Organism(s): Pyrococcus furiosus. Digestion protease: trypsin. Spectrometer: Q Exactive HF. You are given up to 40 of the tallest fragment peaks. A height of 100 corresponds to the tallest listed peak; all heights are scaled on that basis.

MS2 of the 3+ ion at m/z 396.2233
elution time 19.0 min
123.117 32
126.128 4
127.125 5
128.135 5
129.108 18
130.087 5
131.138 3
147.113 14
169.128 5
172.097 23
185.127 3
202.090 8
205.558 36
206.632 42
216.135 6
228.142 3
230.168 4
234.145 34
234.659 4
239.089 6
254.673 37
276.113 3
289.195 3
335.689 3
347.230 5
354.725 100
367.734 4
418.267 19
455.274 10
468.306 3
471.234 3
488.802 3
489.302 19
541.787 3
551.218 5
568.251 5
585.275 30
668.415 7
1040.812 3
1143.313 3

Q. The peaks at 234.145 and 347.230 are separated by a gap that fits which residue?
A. That is a gap of 113.085, so it matches leucine or isoleucine (L/I) (residue mass 113.084).

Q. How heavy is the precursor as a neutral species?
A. 1185.648 Da [(m/z − 1.00728) × 3].

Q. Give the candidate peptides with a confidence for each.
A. {"NARENIAALSK": "99%"}

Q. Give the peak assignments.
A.
234.145  y2
585.275  b5
489.302  y5
418.267  y4
147.113  y1
216.135  y2-H2O
568.251  b5-NH3
347.230  y3
130.087  y1-NH3
471.234  b4

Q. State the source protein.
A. Uncharacterized HTH-type transcriptional regulator PF0250 (PF0250, Q8U445), residues 19 to 29.

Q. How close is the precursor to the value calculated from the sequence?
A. theoretical_mz=396.2228; error=+1.3 ppm.

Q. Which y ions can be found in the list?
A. y1, y2, y3, y4 and y5.

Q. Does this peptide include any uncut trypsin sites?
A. 1; cleavage was missed after R3.